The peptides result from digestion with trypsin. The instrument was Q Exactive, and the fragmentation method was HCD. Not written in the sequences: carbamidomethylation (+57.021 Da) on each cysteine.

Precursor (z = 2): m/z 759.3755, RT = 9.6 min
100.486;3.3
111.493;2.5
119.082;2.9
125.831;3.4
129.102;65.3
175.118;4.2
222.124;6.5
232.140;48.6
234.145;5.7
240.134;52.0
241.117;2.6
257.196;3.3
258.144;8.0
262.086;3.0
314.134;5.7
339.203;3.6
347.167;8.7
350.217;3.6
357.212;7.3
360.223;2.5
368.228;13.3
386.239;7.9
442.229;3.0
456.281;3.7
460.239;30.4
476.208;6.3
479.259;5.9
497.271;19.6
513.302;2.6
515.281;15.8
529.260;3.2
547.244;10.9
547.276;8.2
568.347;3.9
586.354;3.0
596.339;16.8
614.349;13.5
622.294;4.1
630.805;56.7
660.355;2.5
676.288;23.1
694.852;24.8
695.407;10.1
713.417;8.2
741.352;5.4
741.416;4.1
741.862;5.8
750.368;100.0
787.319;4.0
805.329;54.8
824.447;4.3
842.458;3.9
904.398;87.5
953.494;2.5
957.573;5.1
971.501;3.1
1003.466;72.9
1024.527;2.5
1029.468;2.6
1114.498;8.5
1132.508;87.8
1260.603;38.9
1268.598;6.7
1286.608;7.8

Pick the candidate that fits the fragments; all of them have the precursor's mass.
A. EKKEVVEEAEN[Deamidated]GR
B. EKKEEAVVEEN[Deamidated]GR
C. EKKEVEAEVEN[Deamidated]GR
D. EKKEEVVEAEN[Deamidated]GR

Best fit: A

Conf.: 0.99
Ions assigned: 175.118 (y1) | 232.140 (y2) | 347.167 (y3) | 476.208 (y4) | 547.244 (y5) | 676.288 (y6) | 805.329 (y7) | 904.398 (y8) | 1003.466 (y9) | 1132.508 (y10) | 1260.603 (y11) | 630.805 (y11^2) | 694.852 (y12^2) | 258.144 (b2) | 386.239 (b3) | 515.281 (b4) | 614.349 (b5) | 713.417 (b6) | 357.212 (b6^2) | 842.458 (b7) | 971.501 (b8) | 1286.608 (b11) | 787.319 (y7-H2O) | 1114.498 (y10-H2O) | 622.294 (y11-NH3^2) | 240.134 (b2-H2O) | 241.117 (b2-NH3) | 368.228 (b3-H2O) | 497.271 (b4-H2O) | 596.339 (b5-H2O) | 695.407 (b6-H2O) | 824.447 (b7-H2O) | 953.494 (b8-H2O) | 1024.527 (b9-H2O) | 1268.598 (b11-H2O) | 586.354 (a5) | 750.368 (parent-H2O^2) | 257.196 (internal KK) | 456.281 (internal KEVV)